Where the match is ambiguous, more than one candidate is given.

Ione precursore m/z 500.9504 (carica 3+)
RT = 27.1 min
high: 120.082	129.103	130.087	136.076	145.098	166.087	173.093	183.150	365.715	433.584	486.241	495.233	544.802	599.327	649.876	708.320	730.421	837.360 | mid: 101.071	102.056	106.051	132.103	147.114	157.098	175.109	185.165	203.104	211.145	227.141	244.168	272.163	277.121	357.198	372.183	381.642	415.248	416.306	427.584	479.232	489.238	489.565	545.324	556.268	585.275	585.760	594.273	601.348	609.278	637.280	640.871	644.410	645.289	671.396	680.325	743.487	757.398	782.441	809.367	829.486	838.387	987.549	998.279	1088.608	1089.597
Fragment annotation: 416.306 is y3, 644.410 is y5, 743.487 is y6, 987.549 is y8, 1088.608 is y9, 544.802 is y9²⁺, 601.348 is y10²⁺, 649.876 is y11²⁺, 433.584 is y11³⁺, 203.104 is b2, 640.871 is y11-H2O²⁺, 175.109 is a2, 272.163 is a3, 102.056 is imm. E
Candidate: TTPLTDEVVEKLR
Reliability: 0.99
Alternatives: -
Mods: none
Molecular formula: C65H113N17O23
Calculated mass: 1499.8195 Da
Error: +6.6 ppm
Intensity explained: 20%
Bond coverage: 7 of 12
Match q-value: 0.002
Residues the ladder does not order: D6-E7, V9-E10, K11-R13

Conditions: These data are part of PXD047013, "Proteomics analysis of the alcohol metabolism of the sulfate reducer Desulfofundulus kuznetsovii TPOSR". Taxon: Desulfofundulus sp. TPOSR. Conditions of this sample: strain: TPOSR (DSM 110707); genome: GCF_011393055.1; material: cells; treatment: methanol (20 mM) as electron donor; time: mid-exponential phase. Digested with trypsin. Setup: Orbitrap Exploris 480, HCD.